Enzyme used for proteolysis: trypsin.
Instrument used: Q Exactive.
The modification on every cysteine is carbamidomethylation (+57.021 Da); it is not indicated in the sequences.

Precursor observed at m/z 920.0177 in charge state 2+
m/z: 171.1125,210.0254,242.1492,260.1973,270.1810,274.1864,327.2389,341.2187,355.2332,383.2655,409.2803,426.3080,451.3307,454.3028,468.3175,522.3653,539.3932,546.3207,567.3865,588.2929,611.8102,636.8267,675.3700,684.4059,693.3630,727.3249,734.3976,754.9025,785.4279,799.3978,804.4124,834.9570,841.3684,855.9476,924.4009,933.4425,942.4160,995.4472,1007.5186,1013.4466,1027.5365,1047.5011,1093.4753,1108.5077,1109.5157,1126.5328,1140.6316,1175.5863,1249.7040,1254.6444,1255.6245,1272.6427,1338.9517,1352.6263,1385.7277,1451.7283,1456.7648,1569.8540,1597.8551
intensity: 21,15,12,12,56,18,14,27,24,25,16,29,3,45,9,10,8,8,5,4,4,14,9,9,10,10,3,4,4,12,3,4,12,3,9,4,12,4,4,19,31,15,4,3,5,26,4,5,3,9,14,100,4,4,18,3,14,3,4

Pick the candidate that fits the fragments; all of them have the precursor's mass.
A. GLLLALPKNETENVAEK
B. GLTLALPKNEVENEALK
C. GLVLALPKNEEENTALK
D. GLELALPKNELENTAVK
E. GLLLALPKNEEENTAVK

Option C.

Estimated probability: 99%
Annotation: 171.1125 = b2, 260.1973 = y2, 270.1810 = b3, 383.2655 = b4, 426.3080 = a5, 454.3028 = b5, 539.3932 = a6, 546.3207 = y5, 567.3865 = b6, 588.2929 = y10^2, 636.8267 = y11^2, 675.3700 = y6, 693.3630 = y12^2, 727.3249 = internal PKNEEE, 754.9025 = b14^2, 785.4279 = y14^2, 804.4124 = y7, 834.9570 = y15^2, 933.4425 = y8, 1047.5011 = y9, 1175.5863 = y10, 1254.6444 = y11-H2O, 1255.6245 = y11-NH3, 1272.6427 = y11, 1385.7277 = y12, 1456.7648 = y13, 1569.8540 = y14